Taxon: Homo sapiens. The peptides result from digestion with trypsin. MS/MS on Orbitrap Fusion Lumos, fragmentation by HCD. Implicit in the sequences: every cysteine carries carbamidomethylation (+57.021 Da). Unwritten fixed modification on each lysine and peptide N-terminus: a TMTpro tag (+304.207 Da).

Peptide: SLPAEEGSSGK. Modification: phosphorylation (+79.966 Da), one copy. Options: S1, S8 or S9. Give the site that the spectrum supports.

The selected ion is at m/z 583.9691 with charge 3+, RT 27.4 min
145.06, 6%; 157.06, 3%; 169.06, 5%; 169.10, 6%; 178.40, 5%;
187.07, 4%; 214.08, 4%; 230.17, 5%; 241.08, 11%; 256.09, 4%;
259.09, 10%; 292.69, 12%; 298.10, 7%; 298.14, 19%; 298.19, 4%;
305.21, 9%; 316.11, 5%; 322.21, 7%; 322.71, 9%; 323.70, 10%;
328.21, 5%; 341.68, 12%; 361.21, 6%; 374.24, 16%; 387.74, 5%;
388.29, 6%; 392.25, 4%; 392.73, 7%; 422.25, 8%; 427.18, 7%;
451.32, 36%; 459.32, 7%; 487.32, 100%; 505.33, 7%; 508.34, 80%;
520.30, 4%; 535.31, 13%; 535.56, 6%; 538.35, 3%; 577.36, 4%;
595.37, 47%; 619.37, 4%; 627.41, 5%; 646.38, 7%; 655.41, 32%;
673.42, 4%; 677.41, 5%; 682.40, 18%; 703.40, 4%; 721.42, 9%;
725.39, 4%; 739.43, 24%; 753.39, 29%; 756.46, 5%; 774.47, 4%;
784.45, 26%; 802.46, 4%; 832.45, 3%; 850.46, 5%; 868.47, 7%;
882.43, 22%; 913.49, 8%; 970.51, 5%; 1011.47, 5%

The modified site is S1, giving S(+79.97)LPAEEGSSGK. What is seen for y(5) at 739.43, b(4) at 753.39 and b(5) at 882.43 fits S1 and does not fit S8. Ion evidence (y(3) at 595.37, y(5) at 739.43 and b(4) at 753.39) fits S1, not S9.

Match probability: 99%
Fragment ions:
451.32	y(1)
508.34	y(2)
595.37	y(3)
298.19	y(3) 2+
682.40	y(4)
739.43	y(5)
868.47	y(6)
753.39	b(4)
882.43	b(5)
1011.47	b(6)
577.36	y(3)-H2O
721.42	y(5)-H2O
361.21	y(5)-H2O 2+
850.46	y(6)-H2O
487.32	b(2)-H3PO4
655.41	b(4)-H3PO4
784.45	b(5)-H3PO4
913.49	b(6)-H3PO4
970.51	b(7)-H3PO4
725.39	a(4)
145.06	internal GS
169.06	internal EG-H2O
169.10	internal PA
187.07	internal EG
241.08	internal EE-H2O
259.09	internal EE
298.10	internal EEG-H2O
298.14	internal PAE
316.11	internal EEG
427.18	internal PAEE
305.21	intact tag